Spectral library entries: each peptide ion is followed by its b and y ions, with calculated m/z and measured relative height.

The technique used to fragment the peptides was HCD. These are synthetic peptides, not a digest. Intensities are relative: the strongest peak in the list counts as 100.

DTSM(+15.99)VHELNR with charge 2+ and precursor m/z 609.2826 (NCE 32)
175.119 11% y1
217.082 12% b2
289.162 12% y2
304.114 8% b3
334.677 17% y5++
384.212 7% y6++
402.246 22% y3
451.149 15% b4
457.729 12% y7++
501.245 40% y8++
522.227 4% b9++
531.289 44% y4
550.218 5% b5
551.769 21% y9++
668.347 100% y5
687.277 6% b6
767.416 38% y6
816.319 6% b7
914.451 7% y7
929.403 3% b8
1001.483 8% y8
1043.446 1% b9

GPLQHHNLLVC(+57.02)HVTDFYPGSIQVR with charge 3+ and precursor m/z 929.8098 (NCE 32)
155.081 10% b2
175.119 12% y1
268.166 5% b3
392.696 3% b7++
396.224 4% b4
402.246 4% y3
449.238 17% b8++
505.780 14% b9++
533.283 12% b5
555.314 14% b10++
635.330 14% b11++
659.383 7% y6
670.342 8% b6
703.859 29% b12++
753.393 14% b13++
756.436 90% y7
759.889 4% y13++
784.385 10% b7
803.917 7% b14++
839.904 5% y14++
861.431 31% b15++
897.469 13% b8
919.500 32% y8
934.965 14% b16++
1002.522 9% y17++
1010.553 20% b9
1016.497 8% b17++
1059.544 6% y18++
1066.568 50% y9
1109.621 29% b10
1128.073 18% y19++
1181.595 29% y10
1196.603 16% y20++
1269.652 25% b11
1282.643 100% y11
1381.711 31% y12
1518.770 12% y13
1678.801 11% y14
1777.869 3% y15

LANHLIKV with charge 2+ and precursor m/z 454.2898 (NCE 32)
118.086 33% y1
185.128 23% b2
246.181 50% y2
362.229 22% y6++
397.748 16% y7++
436.230 59% b4
549.314 100% b5
662.398 47% b6
723.451 24% y6
794.488 17% y7